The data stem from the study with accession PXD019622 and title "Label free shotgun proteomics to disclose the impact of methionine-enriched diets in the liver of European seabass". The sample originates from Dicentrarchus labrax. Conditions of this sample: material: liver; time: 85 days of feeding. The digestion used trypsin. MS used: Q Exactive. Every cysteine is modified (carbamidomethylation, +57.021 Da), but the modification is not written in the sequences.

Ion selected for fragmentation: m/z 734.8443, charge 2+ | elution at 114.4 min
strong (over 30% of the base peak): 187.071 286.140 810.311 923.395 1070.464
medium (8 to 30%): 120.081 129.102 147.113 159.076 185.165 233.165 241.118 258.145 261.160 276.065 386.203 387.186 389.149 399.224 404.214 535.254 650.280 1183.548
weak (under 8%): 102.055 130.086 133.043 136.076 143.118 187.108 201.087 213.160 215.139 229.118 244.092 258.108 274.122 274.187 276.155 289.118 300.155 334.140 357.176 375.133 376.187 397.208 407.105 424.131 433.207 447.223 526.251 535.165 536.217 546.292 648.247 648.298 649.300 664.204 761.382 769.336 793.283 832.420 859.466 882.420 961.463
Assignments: 147.113 is y1, 276.155 is y2, 404.214 is y3, 535.254 is y4, 650.280 is y5, 810.311 is y6, 923.395 is y7, 1070.464 is y8, 1183.548 is y9, 187.071 is b2, 286.140 is b3, 399.224 is b4, 546.292 is b5, 129.102 is y1-H2O, 130.086 is y1-NH3, 386.203 is y3-H2O, 387.186 is y3-NH3, 793.283 is y6-NH3, 159.076 is a2, 258.145 is a3, 185.165 is VL-CO internal, 213.160 is VL internal, 233.165 is LF-CO internal, 258.108 is QE internal, 261.160 is LF internal, 274.122 is LC internal, 276.065 is CD internal, 375.133 is DMQ internal, 389.149 is LCD internal, 407.105 is CDM internal, 535.165 is CDMQ internal, 536.217 is FLCD internal, 102.055 is imm. E, 120.081 is imm. F, 133.043 is imm. C(cam)
Sequence: DAVLFLCDMQEK (confident)
Chemical formula: C63H101N15O21S2; Explained intensity: 83%; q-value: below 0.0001; Protein match: Isochorismatase domain containing 2 (A0A8C4DFE2); Protein's organism: Dicentrarchus labrax; Residues whose order the peaks leave open: D1-A2